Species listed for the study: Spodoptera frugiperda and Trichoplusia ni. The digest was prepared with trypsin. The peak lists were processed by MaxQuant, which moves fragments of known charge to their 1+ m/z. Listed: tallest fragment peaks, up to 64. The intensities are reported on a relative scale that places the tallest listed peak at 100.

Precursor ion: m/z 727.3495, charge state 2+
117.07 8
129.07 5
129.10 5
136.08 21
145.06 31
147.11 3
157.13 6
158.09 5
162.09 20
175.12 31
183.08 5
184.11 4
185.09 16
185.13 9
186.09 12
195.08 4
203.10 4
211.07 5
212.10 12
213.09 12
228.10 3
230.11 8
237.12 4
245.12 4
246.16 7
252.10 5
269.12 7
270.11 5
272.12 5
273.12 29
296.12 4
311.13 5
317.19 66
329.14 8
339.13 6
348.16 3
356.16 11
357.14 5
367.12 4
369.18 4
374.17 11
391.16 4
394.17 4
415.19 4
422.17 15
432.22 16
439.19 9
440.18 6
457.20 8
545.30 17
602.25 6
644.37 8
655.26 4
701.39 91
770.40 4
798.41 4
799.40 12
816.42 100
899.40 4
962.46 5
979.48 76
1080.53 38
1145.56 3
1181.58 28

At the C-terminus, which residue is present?
R, arginine.

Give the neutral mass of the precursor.
The neutral mass is 1452.684 Da, from (m/z − 1.00728) × 2.

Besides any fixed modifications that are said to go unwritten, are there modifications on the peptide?
Yes, this peptide has deamidation on N7.

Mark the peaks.
117.07 [a2], 136.08 [immonium Y], 145.06 [b2], 158.09 [y1-NH3], 175.12 [y1], 185.09 [internal TT-H2O], 186.09 [internal GQ], 203.10 [internal TT], 212.10 [internal QT-H2O], 230.11 [internal QT], 245.12 [a3], 246.16 [y2], 272.12 [internal N[Deamidated]GV], 273.12 [b3], 317.19 [y3], 356.16 [b4-H2O], 357.14 [b4-NH3], 374.17 [b4], 415.19 [y4-NH3], 432.22 [y4], 457.20 [b5-H2O], 545.30 [y5], 644.37 [y6], 701.39 [y7], 798.41 [y8-H2O], 799.40 [y8-NH3], 816.42 [y8], 962.46 [y9-NH3], 979.48 [y9], 1080.53 [y10], 1181.58 [y11]

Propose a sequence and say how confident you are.
SGQTTYN[Deamidated]GVIDAAR - very high

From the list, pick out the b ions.
b2, b3 and b4.

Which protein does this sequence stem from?
Calcium-binding mitochondrial carrier protein Aralar1 isoform X1 (LOC118268110, A0A9R0D309, Spodoptera frugiperda), residues 588 to 601 (not unique: other genes encoding it, 1).

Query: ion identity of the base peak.
The m/z 816.42 peak is y8, meaning the last 8 residues (NGVIDAAR), charge 1+.

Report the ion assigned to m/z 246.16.
m/z 246.16: y2, the last 2 residues (AR), charge 1+.